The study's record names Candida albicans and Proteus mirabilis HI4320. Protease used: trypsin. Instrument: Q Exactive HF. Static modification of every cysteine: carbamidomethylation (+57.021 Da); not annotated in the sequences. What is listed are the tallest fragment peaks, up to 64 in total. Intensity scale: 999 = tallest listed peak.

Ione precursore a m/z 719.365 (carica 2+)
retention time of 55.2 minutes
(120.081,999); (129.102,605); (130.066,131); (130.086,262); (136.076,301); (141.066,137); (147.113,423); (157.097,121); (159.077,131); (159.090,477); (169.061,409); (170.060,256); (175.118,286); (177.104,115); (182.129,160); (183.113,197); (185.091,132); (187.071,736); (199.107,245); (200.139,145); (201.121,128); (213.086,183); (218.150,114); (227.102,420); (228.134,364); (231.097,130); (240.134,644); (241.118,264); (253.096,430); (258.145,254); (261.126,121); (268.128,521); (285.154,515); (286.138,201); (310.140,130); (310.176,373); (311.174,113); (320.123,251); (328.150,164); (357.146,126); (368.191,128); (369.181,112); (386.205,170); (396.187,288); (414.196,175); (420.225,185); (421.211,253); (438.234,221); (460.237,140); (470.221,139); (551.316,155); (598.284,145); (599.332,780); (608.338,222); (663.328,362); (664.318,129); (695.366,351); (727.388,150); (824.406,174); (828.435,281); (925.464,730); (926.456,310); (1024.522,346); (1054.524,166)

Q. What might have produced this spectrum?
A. EGVQVTESGLQYK, 99%

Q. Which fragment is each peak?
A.
129.102 → y1-H2O
130.086 → y1-NH3
136.076 → immonium Y
147.113 → y1
159.077 → a2
169.061 → b2-H2O
187.071 → b2
258.145 → a3
268.128 → b3-H2O
285.154 → internal GVQ
286.138 → b3
310.176 → y2
386.205 → a4
396.187 → b4-H2O
414.196 → b4
420.225 → y3-H2O
421.211 → y3-NH3
438.234 → y3
551.316 → y4
608.338 → y5
695.366 → y6
824.406 → y7
925.464 → y8
1024.522 → y9

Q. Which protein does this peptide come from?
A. Peptidyl-prolyl cis-trans isomerase (fklB, B4F285, Proteus mirabilis), residues 95 to 107.

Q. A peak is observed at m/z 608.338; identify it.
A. The annotation at m/z 608.338 is y5, which stands for the last 5 residues (GLQYK), charge 1+.